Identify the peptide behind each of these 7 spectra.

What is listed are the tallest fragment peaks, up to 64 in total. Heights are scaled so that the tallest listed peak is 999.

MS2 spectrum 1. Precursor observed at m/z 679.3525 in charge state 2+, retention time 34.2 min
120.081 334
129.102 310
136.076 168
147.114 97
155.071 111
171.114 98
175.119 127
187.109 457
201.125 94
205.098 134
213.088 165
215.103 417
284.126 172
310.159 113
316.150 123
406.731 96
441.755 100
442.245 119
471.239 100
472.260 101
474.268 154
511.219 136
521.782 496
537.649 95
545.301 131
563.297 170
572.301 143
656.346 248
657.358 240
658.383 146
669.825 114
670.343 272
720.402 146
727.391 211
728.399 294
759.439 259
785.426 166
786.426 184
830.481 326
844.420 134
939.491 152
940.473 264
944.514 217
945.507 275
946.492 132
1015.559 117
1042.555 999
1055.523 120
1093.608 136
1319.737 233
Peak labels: 1042.555: y10 | 521.782: y10 2+ | 187.109: a2 | 215.103: b2 | 830.481: y8 | 945.507: y9 | 670.343: precursor-H2O 2+ | 759.439: y7 | 284.126: int PDA | 563.297: y11-H2O 2+ | 213.088: int PD | 474.268: y4 | 658.383: y6 | 572.301: y11 2+ | 545.301: y5 | 175.119: y1 | 316.150: b3 | 406.731: y8-H2O 2+ | 201.125: int VT
Suggested sequence: DVTPDATLAIADR (near certain, 99%)
Molecular formula: C57H96N16O22 | Monoisotopic mass: 1356.6885 Da

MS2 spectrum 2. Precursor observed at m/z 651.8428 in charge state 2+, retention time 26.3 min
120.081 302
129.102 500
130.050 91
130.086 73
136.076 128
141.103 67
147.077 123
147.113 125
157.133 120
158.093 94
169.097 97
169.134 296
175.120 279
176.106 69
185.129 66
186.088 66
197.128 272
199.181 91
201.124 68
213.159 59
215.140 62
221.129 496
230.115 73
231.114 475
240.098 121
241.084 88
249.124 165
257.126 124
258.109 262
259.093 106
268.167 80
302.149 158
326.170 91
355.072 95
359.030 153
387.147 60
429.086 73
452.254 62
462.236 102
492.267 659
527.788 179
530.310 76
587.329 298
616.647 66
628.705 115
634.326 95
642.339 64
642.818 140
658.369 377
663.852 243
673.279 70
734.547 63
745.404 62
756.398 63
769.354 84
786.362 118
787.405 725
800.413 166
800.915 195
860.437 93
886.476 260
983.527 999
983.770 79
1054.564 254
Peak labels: 983.527: y9 | 787.405: y7 | 492.267: y9 2+ | 221.129: a2 | 231.114: b2-H2O | 658.369: y6 | 120.081: immonium F | 587.329: y5 | 169.134: int PV-CO | 175.120: y1 | 197.128: int PV | 258.109: int EAG | 886.476: y8 | 1054.564: y10 | 527.788: y10 2+ | 249.124: b2 | 302.149: b3-H2O | 257.126: int AGQ | 240.098: int EAG-H2O | 169.097: int AP | 158.093: y1-NH3 | 326.170: int PVE | 268.167: int APV | 530.310: y4 | 141.103: int AP-CO | 186.088: int GQ
Suggested sequence: FTAPVEAGQNIR (near certain, 99%)
Molecular formula: C57H91N17O18 | Monoisotopic mass: 1301.6728 Da

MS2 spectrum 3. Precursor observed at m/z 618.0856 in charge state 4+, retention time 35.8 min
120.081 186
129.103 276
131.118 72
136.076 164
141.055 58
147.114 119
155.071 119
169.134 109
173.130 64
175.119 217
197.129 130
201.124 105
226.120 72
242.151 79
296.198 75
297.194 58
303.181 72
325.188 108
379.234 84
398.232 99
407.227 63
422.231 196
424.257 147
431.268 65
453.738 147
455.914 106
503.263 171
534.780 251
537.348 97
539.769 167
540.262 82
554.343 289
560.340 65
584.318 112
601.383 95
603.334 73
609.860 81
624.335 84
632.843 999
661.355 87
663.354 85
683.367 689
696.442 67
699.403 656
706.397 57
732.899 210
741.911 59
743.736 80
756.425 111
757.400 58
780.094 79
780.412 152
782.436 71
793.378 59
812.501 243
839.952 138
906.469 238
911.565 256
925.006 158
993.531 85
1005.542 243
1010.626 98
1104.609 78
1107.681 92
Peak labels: 632.843: y11 2+ | 683.367: y12 2+ | 534.780: y9 2+ | 1005.542: b9 | 906.469: b8 | 175.119: y1 | 732.899: y13 2+ | 422.231: y11 3+ | 925.006: y17 2+ | 453.738: b8 2+ | 839.952: y15 2+ | 197.129: int PV | 584.318: y10 2+ | 169.134: int PV-CO | 455.914: y12 3+ | 201.124: int VT | 398.232: y6 2+ | 993.531: y18 2+ | 624.335: y11-NH3 2+ | 242.151: b2 | 1104.609: b10 | 603.334: b11 2+ | 782.436: y14 2+ | 173.130: int VT-CO
Suggested sequence: LQELHGIDVVTPVSADRDIVHR (near certain, 99%)
Molecular formula: C107H177N33O34 | Monoisotopic mass: 2468.3136 Da

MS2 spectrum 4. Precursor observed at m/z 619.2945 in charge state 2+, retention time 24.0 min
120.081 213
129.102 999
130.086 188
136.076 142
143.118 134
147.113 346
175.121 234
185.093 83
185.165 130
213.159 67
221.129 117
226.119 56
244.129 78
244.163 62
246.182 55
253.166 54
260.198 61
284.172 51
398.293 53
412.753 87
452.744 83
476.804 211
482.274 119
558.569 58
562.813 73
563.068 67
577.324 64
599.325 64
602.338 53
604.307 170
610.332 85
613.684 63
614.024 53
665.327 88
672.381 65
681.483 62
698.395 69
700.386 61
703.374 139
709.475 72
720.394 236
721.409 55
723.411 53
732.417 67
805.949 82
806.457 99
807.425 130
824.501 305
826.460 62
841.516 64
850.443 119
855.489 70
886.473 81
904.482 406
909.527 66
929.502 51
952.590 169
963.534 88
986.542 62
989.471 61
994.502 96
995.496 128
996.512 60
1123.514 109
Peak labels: 175.121: y1 | 120.081: immonium F | 604.307: y5 | 703.374: y6 | 850.443: y7
Suggested sequence: GTNDFVTNVDR (very likely, 90%)
Molecular formula: C51H80N16O20 | Monoisotopic mass: 1236.5735 Da

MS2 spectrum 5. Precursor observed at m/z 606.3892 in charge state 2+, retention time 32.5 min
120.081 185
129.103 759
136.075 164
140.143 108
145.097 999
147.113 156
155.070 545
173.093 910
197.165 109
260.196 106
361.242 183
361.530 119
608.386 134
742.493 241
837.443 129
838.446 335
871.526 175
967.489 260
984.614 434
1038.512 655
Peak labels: 129.103: y1-H2O | 984.614: y9 | 742.493: y7 | 871.526: y8 | 147.113: y1 | 260.196: y2
Suggested sequence: KVLEAAQIVLK (near certain, 99%)
Molecular formula: C56H102N14O15 | Monoisotopic mass: 1210.7649 Da

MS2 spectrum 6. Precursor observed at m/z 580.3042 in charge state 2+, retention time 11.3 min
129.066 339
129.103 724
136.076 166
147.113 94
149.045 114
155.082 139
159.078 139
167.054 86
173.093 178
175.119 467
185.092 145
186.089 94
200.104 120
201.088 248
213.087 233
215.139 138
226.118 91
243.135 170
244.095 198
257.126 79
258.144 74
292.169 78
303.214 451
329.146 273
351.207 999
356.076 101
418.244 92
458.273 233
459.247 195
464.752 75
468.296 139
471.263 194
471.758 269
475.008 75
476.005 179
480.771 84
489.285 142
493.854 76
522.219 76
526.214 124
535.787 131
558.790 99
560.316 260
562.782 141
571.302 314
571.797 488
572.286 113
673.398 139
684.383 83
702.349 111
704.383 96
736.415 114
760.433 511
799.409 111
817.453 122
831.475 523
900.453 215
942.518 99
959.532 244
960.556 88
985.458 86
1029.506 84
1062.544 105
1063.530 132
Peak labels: 831.475: y8 | 760.433: y7 | 571.797: precursor-NH3 2+ | 175.119: y1 | 303.214: y2 | 571.302: precursor-H2O 2+ | 329.146: b3 | 471.758: y9-NH3 2+ | 560.316: y5 | 201.088: b2 | 959.532: y9 | 471.263: y4-H2O | 173.093: a2 | 489.285: y4 | 159.078: int AS | 673.398: y6 | 535.787: y10-H2O 2+ | 200.104: int QA | 942.518: y9-NH3 | 418.244: y3
Suggested sequence: AEQASLAADKR (near certain, 99%)
Molecular formula: C47H82N16O18 | Monoisotopic mass: 1158.5993 Da

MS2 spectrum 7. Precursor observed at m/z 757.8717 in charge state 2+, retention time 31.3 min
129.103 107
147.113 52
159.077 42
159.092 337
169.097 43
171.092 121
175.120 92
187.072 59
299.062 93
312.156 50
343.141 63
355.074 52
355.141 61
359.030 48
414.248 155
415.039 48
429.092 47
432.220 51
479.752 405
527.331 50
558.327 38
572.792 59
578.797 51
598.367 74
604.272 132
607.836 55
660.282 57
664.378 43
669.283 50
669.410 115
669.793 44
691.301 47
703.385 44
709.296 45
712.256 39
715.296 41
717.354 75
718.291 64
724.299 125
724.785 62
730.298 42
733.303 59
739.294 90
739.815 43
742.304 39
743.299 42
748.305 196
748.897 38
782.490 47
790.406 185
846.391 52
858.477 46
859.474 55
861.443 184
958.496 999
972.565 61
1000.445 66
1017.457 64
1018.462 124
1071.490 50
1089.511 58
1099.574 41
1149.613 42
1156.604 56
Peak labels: 414.248: y4 | 669.410: y7 | 129.103: a2 | 175.120: y1 | 598.367: y6 | 1156.604: y12 | 578.797: y12 2+ | 527.331: y5 | 782.490: y8 | 1099.574: y11
Suggested sequence: GVDSGDDSLAALPAAR (very likely, 90%)
Molecular formula: C62H103N19O25 | Monoisotopic mass: 1513.7372 Da

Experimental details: The proteins had been digested by trypsin. These are HCD spectra acquired on LTQ Orbitrap Elite.